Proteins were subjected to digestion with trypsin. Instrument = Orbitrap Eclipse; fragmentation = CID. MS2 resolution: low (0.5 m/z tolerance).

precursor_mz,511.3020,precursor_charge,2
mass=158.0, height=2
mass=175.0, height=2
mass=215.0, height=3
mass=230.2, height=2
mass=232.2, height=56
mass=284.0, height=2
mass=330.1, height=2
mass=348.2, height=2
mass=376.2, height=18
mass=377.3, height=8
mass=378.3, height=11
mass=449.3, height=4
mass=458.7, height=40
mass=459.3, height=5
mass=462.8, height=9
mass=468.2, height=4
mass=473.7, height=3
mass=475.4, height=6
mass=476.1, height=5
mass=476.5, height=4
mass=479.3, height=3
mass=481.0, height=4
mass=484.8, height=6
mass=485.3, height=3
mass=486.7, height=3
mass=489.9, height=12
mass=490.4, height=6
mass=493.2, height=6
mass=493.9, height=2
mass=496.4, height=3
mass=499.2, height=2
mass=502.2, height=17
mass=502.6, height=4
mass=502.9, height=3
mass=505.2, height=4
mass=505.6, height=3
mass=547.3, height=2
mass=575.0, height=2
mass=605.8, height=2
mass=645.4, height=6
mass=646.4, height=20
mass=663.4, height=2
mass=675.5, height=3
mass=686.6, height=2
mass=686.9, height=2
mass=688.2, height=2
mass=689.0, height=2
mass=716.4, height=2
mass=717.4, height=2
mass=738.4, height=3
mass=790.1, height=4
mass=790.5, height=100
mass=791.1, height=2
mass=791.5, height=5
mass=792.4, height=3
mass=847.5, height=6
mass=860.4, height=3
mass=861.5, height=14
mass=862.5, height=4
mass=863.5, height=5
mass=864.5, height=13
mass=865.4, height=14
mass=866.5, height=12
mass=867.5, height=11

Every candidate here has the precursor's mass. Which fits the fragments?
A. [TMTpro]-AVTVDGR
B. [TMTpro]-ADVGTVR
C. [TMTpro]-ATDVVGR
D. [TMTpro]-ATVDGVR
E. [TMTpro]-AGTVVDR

Candidate A, [TMTpro]-AVTVDGR. Matched b and y ions: 9 for A, 4 for B, 6 for C, 4 for D and 4 for E.

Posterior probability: 0.95
Assignments: 232.2 y2; 646.4 y6; 376.2 b1; 475.4 b2; 675.5 b4; 790.5 b5; 847.5 b6; 502.2 precursor-H2O^2